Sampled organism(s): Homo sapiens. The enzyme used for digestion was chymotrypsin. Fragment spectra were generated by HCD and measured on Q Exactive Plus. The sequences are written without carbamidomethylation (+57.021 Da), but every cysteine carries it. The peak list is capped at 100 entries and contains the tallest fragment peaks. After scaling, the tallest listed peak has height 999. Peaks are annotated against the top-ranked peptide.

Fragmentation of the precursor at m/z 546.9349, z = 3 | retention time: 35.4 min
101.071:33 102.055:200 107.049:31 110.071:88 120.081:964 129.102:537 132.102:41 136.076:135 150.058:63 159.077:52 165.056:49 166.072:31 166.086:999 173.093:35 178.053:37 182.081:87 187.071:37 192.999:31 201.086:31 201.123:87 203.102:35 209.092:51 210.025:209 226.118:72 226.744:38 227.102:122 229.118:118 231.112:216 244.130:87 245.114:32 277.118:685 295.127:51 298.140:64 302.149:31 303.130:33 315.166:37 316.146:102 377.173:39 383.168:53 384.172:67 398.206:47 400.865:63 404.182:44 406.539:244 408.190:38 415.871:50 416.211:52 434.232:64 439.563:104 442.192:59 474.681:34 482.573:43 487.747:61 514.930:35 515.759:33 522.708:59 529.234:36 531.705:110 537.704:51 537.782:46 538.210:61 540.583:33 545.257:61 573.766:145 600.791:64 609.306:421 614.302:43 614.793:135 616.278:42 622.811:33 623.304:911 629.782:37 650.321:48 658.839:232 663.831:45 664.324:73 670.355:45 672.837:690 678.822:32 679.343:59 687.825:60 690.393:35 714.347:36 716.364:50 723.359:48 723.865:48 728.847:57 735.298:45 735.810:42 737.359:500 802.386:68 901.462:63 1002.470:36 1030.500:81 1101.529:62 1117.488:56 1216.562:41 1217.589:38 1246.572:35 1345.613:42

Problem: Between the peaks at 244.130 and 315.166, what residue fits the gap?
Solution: Gap: 71.036 | Match: alanine (A) | Residue mass: 71.037

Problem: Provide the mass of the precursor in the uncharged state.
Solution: (m/z − 1.00728) × 3 = 1637.783 Da.

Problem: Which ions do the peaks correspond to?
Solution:
* 166.086 = y1 +F
* 295.127 = y2 +E
* 244.130 = b2 +KD
* 315.166 = b3 +A
* 716.364 = b7
* 545.257 = b10^2 +RGC
* 573.766 = b11^2 +G
* 623.304 = b12^2 +V
* 672.837 = b13^2 +V
* 737.359 = b14^2 +E
* 277.118 = y2-H2O
* 226.118 = b2-H2O
* 227.102 = b2-NH3
* 298.140 = b3-NH3
* 614.302 = b12-H2O^2
* 614.793 = b12-NH3^2
* 663.831 = b13-H2O^2
* 664.324 = b13-NH3^2
* 728.847 = b14-NH3^2
* 159.077 = DA-CO internal
* 173.093 = AE-CO internal
* 187.071 = DA internal
* 201.086 = AE internal
* 201.123 = VE-CO internal
* 229.118 = VE internal
* 102.055 = imm(E)
* 120.081 = imm(F)

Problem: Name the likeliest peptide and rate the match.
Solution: KDAEGKSRGCGVVEF
Chance of being right: 99%

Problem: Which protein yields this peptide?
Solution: Myelin expression factor 2 (MYEF2, Q9P2K5), residues 134 to 148.

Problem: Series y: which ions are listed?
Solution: y1 and y2.

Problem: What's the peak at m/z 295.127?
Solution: You are looking at y2 at m/z 295.127, which corresponds to the last 2 residues (EF), charge 1+.